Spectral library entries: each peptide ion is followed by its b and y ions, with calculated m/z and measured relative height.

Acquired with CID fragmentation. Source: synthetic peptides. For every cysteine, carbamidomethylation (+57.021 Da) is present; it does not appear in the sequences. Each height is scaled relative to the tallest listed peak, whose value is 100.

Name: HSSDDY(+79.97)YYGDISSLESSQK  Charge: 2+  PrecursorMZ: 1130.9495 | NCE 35
362.203 <4.00> "y3"
427.157 <11.00> "b4"
449.235 <25.00> "y4"
542.184 <16.00> "b5"
547.272 <1.00> "y10++"
578.278 <18.99> "y5"
584.685 <1.00> "b9++"
642.198 <2.00> "b10++"
657.315 <2.00> "y12++"
691.362 <10.00> "y6"
738.846 <5.00> "y13++"
742.256 <7.00> "b12++"
778.394 <30.00> "y7"
785.214 <22.00> "b6"
785.772 <3.00> "b13++"
860.361 <3.00> "y14++"
865.426 <74.02> "y8"
906.835 <5.00> "b15++"
948.277 <37.01> "b7"
950.351 <4.00> "b16++"
975.388 <3.00> "y16++"
978.510 <100.00> "y9"
993.867 <8.00> "b17++"
1018.904 <3.00> "y17++"
1057.897 <21.00> "b18++"
1062.420 <9.00> "y18++"
1093.537 <30.00> "y10"
1111.340 <52.98> "b8"
1150.559 <66.02> "y11"
1168.362 <13.00> "b9"
1283.389 <85.99> "b10"
1313.622 <58.01> "y12"
1396.473 <62.99> "b11"
1476.685 <31.01> "y13"
1483.505 <13.00> "b12"
1570.537 <4.00> "b13"
1683.621 <10.00> "b14"
1719.715 <36.01> "y14"
1812.664 <31.01> "b15"
1834.742 <21.00> "y15"
1899.696 <3.00> "b16"
1949.769 <9.00> "y16"
1986.728 <2.00> "b17"

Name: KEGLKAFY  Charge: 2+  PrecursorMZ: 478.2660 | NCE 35
182.081 <27.44> "y1"
258.145 <7.84> "b2"
329.150 <29.42> "y2"
387.729 <50.98> "b7++"
400.187 <3.92> "y3"
428.250 <15.69> "b4"
528.282 <11.77> "y4"
556.345 <33.33> "b5"
627.382 <23.54> "b6"
641.366 <3.92> "y5"
698.387 <68.60> "y6"
774.451 <39.21> "b7"
827.430 <100.00> "y7"

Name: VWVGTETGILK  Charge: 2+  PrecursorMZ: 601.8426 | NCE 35
260.197 <4.00> "y2"
286.155 <66.99> "b2"
385.223 <17.00> "b3"
430.302 <4.00> "y4"
442.245 <4.00> "b4"
459.269 <2.00> "y9++"
531.350 <6.00> "y5"
543.293 <4.00> "b5"
552.308 <10.00> "y10++"
660.393 <7.00> "y6"
672.335 <2.00> "b6"
761.440 <9.00> "y7"
773.383 <1.00> "b7"
818.462 <66.99> "y8"
917.530 <100.00> "y9"
943.488 <4.00> "b9"
1056.572 <3.00> "b10"
1103.609 <1.00> "y10"

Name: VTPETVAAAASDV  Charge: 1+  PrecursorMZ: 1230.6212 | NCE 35
427.219 <6.00> "b4"
528.266 <3.00> "b5"
533.257 <3.00> "y6"
604.294 <8.00> "y7"
627.335 <17.00> "b6"
698.372 <20.00> "b7"
703.362 <2.00> "y8"
769.409 <49.00> "b8"
804.410 <12.00> "y9"
840.446 <100.00> "b9"
911.483 <2.00> "b10"
933.452 <1.00> "y10"
998.515 <5.00> "b11"
1030.505 <96.00> "y11"
1113.542 <26.00> "b12"
1131.553 <2.00> "y12"

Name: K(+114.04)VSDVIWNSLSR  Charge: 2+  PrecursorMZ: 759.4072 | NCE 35
262.151 <7.00> "y2"
342.214 <23.00> "b2"
375.235 <5.00> "y3"
429.246 <9.00> "b3"
438.240 <1.00> "y7++"
462.267 <16.00> "y4"
471.756 <3.00> "b7++"
487.775 <3.00> "y8++"
528.777 <4.00> "b8++"
544.273 <14.00> "b4"
545.288 <5.00> "y9++"
572.293 <5.00> "b9++"
576.310 <31.01> "y5"
588.804 <12.00> "y10++"
638.338 <14.00> "y11++"
643.341 <29.00> "b5"
672.351 <10.00> "b11++"
762.389 <2.00> "y6"
875.473 <54.00> "y7"
942.504 <15.00> "b7"
974.542 <21.00> "y8"
1056.547 <10.00> "b8"
1089.569 <24.00> "y9"
1143.579 <4.00> "b9"
1176.601 <100.00> "y10"
1256.663 <10.00> "b10"
1275.669 <4.00> "y11"
1343.695 <5.00> "b11"

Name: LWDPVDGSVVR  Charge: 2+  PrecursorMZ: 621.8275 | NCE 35
274.187 <2.00> "y2"
300.171 <33.01> "b2"
373.256 <2.00> "y3"
415.198 <62.99> "b3"
460.288 <2.00> "y4"
472.246 <22.00> "y9++"
512.250 <10.00> "b4"
517.309 <13.00> "y5"
565.285 <7.00> "y10++"
611.319 <5.00> "b5"
632.336 <9.00> "y6"
726.346 <9.00> "b6"
731.405 <2.00> "y7"
828.457 <100.00> "y8"
870.399 <1.00> "b8"
943.484 <91.02> "y9"
969.468 <1.00> "b9"
1068.536 <3.00> "b10"

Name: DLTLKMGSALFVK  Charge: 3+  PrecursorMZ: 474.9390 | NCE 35
229.118 <12.00> "b2"
330.166 <3.00> "b3"
332.705 <1.00> "y6++"
393.250 <6.00> "y3"
426.736 <2.00> "y8++"
443.250 <1.00> "b4"
490.784 <3.00> "y9++"
506.334 <3.00> "y4"
547.326 <10.00> "y10++"
577.371 <2.00> "y5"
589.318 <9.00> "b11++"
597.849 <100.00> "y11++"
638.852 <2.00> "b12++"
721.424 <1.00> "y7"

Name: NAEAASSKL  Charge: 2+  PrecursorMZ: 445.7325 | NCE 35
132.102 <8.00> "y1"
186.087 <56.98> "b2"
260.197 <4.00> "y2"
315.130 <42.99> "b3"
347.229 <11.00> "y3"
353.193 <4.00> "y7++"
380.185 <81.98> "b8++"
386.167 <36.01> "b4"
388.711 <16.00> "y8++"
434.261 <41.99> "y4"
457.204 <18.99> "b5"
505.298 <48.00> "y5"
544.236 <10.00> "b6"
576.335 <95.02> "y6"
631.268 <7.00> "b7"
705.378 <100.00> "y7"
759.363 <54.98> "b8"
776.415 <4.00> "y8"

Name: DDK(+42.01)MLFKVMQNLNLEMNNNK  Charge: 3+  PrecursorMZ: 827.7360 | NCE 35
245.124 <1.00> "y4++"
261.156 <4.00> "y2"
323.149 <2.00> "b5++"
375.199 <9.00> "y3"
401.167 <14.00> "b3"
431.708 <1.00> "y7++"
460.731 <1.00> "b7++"
488.729 <4.00> "y8++"
489.242 <24.00> "y4"
510.265 <3.00> "b8++"
532.207 <12.00> "b4"
545.271 <5.00> "y9++"
575.785 <7.00> "b9++"
602.293 <6.00> "y10++"
620.282 <48.00> "y5"
639.815 <12.00> "b10++"
645.291 <17.00> "b5"
666.322 <7.00> "y11++"
696.836 <37.99> "b11++"
731.842 <20.00> "y12++"
749.325 <60.99> "y6"
753.378 <66.02> "b12++"
781.377 <9.00> "y13++"
792.360 <20.00> "b6"
810.400 <95.02> "b13++"
845.424 <13.00> "y14++"
862.409 <52.00> "y7"
866.942 <100.00> "b14++"
918.958 <41.99> "y15++"
920.455 <24.00> "b7"
931.463 <50.00> "b15++"
975.500 <33.01> "y16++"
976.452 <81.98> "y8"
996.983 <16.00> "b16++"
1019.523 <17.00> "b8"
1041.021 <18.99> "y17++"
1054.005 <9.00> "b17++"
1089.536 <11.00> "y9"
1111.026 <16.00> "b18++"
1126.073 <5.00> "y18++"
1150.563 <18.01> "b9"
1168.048 <18.01> "b19++"
1183.587 <5.00> "y19++"
1203.579 <10.00> "y10"
1278.622 <12.00> "b10"
1331.637 <4.00> "y11"
1392.665 <5.00> "b11"
1505.749 <4.00> "b12"
1732.876 <2.00> "b14"

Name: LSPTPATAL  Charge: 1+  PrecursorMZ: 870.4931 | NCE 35
304.187 <2.00> "y3"
472.277 <74.02> "y5"
567.314 <7.00> "b6"
573.324 <1.00> "y6"
668.361 <14.00> "b7"
670.377 <100.00> "y7"
739.398 <39.99> "b8"
757.409 <6.00> "y8"